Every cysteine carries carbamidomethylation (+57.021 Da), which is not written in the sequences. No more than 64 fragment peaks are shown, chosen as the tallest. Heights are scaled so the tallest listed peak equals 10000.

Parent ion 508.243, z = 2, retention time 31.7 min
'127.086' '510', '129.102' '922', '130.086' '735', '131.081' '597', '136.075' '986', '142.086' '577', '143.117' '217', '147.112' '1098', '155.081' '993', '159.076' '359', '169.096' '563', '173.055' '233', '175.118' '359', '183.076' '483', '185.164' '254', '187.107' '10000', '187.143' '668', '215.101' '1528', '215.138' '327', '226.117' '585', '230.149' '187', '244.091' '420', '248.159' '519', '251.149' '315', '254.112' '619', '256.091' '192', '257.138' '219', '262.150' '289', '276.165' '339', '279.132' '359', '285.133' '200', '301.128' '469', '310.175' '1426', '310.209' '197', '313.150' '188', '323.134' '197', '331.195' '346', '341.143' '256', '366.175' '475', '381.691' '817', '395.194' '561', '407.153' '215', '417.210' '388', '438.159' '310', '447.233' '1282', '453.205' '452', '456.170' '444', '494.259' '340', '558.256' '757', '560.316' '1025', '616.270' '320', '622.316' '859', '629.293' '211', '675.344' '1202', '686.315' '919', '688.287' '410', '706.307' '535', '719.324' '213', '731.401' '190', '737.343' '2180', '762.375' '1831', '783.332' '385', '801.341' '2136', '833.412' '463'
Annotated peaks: y1 147.112 | y2 310.175 | y3 447.233 | y4 560.316 | y5 675.344 | y6 762.375 | y6(2+) 381.691 | y7 833.412 | y7(2+) 417.210 | b2 183.076 | b3 254.112 | b4 341.143 | b5 456.170 | b7 706.307 | y1-H2O 129.102 | y1-NH3 130.086 | b4-H2O 323.134 | b5-H2O 438.159 | a2 155.081 | a3 226.117 | a4 313.150 | DIH internal 366.175 | SDIH internal 453.205 | Imm-Y 136.075
Peptide call: [Gln->pyro-Glu]-QAASDIHYK
Match confidence: 99%
Runners-up: none close
Modified residues: cyclisation to pyroglutamate on the N-terminus | Elemental formula: C45H66N12O15 | Calculated mass: 1014.4771 Da | Cleavages seen: 7 of 8 | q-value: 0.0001
Probable second peptide in the scan: DVDGAYM[Oxidation]TK (2+, m/z 508.22): b2 215.101 | y2 248.159 | y3 395.194 | y4 558.256 | y5 629.293 | y6 686.315 | y7 801.341

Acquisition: Species of origin: Mus musculus. Sample conditions: strain: C57BL/6J; material: quadriceps muscle; extract: multiplexed kinase inhibitor bead enrichment. Digestion was done with trypsin. Instrument used: Q Exactive HF. Fragmentation used: HCD.